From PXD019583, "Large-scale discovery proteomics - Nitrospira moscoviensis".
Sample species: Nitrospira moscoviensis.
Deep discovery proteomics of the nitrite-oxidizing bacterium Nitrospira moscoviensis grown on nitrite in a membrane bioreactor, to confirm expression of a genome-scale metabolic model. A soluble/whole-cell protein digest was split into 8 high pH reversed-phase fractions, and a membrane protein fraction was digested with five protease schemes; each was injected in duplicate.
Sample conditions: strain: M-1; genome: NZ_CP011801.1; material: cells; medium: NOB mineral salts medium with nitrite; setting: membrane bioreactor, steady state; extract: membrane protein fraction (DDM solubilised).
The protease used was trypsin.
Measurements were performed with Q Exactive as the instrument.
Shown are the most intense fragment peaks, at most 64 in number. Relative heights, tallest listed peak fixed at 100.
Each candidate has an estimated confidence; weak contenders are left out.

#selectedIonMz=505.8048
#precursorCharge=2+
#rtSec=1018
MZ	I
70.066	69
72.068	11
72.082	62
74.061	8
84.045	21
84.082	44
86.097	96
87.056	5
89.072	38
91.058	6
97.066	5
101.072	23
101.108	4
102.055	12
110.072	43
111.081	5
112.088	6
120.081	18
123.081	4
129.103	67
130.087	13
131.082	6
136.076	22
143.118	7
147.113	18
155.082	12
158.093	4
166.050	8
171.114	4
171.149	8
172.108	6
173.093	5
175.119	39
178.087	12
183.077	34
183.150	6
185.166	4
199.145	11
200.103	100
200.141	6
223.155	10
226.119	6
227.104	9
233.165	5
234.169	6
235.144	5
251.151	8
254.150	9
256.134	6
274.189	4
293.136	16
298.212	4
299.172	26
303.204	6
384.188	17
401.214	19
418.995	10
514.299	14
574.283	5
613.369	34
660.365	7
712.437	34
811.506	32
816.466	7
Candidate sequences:
1) AQVVVIPER (very strong, 99%)
Calculated monoisotopic mass: 1009.5920 Da
Mass error: +3.0 ppm
Backbone bonds with an ion: 6 of 8
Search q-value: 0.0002
Species: Nitrospira moscoviensis
Neutral mass: 1009.595 Da
Assigned peaks: 175.119 y1+, 401.214 y3+, 514.299 y4+, 613.369 y5+, 712.437 y6+, 811.506 y7+, 200.103 b2+, 299.172 b3+, 158.093 y1-NH3+, 384.188 y3-NH3+, 183.077 b2-NH3+, 172.108 a2+, 171.149 int(VV-CO), 199.145 int(VV), 227.104 int(PE), 298.212 int(VVV), 70.066 imm P, 72.082 imm V, 84.045 imm E-H2O, 86.097 imm L/I, 101.072 imm Q, 102.055 imm E, 112.088 imm R-NH3